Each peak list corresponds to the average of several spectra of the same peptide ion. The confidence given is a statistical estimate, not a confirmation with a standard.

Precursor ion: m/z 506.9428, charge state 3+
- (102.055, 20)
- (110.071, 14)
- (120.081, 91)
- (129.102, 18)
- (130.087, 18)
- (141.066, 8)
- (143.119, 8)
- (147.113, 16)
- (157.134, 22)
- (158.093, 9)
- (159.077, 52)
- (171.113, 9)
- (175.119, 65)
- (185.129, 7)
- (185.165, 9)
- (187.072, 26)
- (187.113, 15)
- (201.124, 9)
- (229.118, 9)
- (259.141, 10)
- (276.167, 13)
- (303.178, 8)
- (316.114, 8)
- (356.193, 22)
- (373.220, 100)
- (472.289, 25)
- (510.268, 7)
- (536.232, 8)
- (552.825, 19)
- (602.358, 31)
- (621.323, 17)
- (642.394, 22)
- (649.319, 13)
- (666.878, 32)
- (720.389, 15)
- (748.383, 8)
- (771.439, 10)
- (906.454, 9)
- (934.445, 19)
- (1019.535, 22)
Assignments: y3 at 373.22, y1 at 175.12, a2 at 159.08, y12(2+) at 666.88, y11(2+) at 602.36, b2 at 187.07, y4 at 472.29, y6 at 642.39, y3-17 at 356.19, Imm-E at 102.06, y10(2+) at 552.83, b9 at 934.45, y3(2+) at 187.11, y2 at 276.17, y2-17 at 259.14, y1-17 at 158.09, internal-GL at 171.11, internal-EV-28 at 201.12, internal-EV at 229.12, a9 at 906.45, b3 at 316.11, internal-GL-28 at 143.12
Match: DAEVVLVEGLVPTR, carrying a sodium ion in place of a proton (+21.982 Da) at an undetermined site, 99%
Protein match: Phosphate acetyltransferase (pta, P0A9M8)

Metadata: Material from Escherichia coli was analysed. Fragmentation | HCD.